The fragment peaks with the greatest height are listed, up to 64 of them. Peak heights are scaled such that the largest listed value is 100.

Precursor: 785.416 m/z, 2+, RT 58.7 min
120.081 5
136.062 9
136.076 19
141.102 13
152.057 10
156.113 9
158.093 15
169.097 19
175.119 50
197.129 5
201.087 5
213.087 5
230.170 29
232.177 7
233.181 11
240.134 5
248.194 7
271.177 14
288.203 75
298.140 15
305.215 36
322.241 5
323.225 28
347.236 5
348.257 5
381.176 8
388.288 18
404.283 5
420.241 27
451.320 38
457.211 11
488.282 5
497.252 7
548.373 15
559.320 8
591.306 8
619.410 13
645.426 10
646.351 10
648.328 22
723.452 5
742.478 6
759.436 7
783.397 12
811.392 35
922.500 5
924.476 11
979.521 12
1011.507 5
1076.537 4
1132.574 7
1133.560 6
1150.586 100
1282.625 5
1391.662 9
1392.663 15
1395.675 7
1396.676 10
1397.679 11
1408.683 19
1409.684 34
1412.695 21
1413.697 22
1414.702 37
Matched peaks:
ion	m/z
y_1 +R	175.119
y_2 +L	288.203
y_4 +AE	488.282
y_5 +A	559.320
y_6 +S	646.351
y_7 +I	759.436
y_8 +Y	922.500
y_9 +G	979.521
y_11 +GN	1150.586
b_1 +[TMTpro]-D	420.241
b_3 +GN	591.306
b_4 +G	648.328
b_5 +Y	811.392
b_6 +I	924.476
b_7 +S	1011.507
b_10 +AAE	1282.625
y_1-NH3	158.093
y_2-NH3	271.177
y_10-NH3	1076.537
y_11-H2O	1132.574
y_11-NH3	1133.560
a_5	783.397
internal AE	201.087
Y immonium	136.076
whole tag	305.215
Candidate: [TMTpro]-DGNGYISAAELR (prob. 99%)
Mods: a TMTpro tag on the N-terminus | Calculated monoisotopic mass: 1568.8119 Da | Explained intensity: 50% | Backbone bonds with an ion: 9 of 11 | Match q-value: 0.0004 | Order not shown by the fragments: G2-N3, A9-E10

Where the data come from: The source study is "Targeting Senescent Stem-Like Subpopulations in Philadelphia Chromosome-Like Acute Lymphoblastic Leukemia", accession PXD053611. The sample analysed here came from Mus musculus. Sample conditions: run type: fraction series; material: leukemia cells from xenograft; health: CRLF2-rearranged Ph-like B-cell acute lymphoblastic leukemia; treatment: ruxolitinib in vivo; extract: TiO2 phosphopeptide enrichment; mixed channels: ruxolitinib 0, 3, 7, 28, 56 days in two xenograft models; fraction: 19. Proteins were subjected to digestion with trypsin. MS instrument: Q Exactive HF | fragmentation: HCD.